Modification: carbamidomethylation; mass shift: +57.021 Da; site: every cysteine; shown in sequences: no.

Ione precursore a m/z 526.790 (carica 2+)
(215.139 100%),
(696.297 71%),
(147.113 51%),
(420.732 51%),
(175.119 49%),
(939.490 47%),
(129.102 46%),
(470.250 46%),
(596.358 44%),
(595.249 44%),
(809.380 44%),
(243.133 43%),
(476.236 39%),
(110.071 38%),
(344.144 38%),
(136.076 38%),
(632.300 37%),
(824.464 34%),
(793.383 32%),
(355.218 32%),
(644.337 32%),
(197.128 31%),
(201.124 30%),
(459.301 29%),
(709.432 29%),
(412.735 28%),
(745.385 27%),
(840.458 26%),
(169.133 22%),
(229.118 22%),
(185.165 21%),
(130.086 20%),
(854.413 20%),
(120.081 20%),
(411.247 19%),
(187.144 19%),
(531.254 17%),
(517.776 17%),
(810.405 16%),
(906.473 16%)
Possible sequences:
* LDDLHAQIK (0.99)
Modified residues: none
Molecular formula: C46H77N13O15
Monoisotopic mass: 1051.5662 Da
Share of listed intensity explained: 43%
Bonds covered: 7 of 8
Precursor neutral mass: 1051.565 Da
Residues whose order the peaks leave open: A6-Q7
Ion assignments: H immonium 110.07 | y1-H2O 129.10 | y1-NH3 130.09 | y1 147.11 | a2 201.12 | b2 229.12 | b3 344.14 | y6 2+ 355.22 | y7 2+ 412.74 | y4 459.30 | y8 2+ 470.25 | precursor-H2O 2+ 517.78 | y5 596.36 | y6 709.43 | b7 793.38 | y7 824.46 | b8 906.47 | y8 939.49

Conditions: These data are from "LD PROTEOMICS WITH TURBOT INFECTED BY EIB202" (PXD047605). Sample origin: Scophthalmus maximus. Recorded for this sample: material: liver lipid droplets; time: 48 hours post-injection; treatment: PBS injection (control). Proteins were digested with trypsin. Spectra from Q Exactive HF, fragmentation method HCD.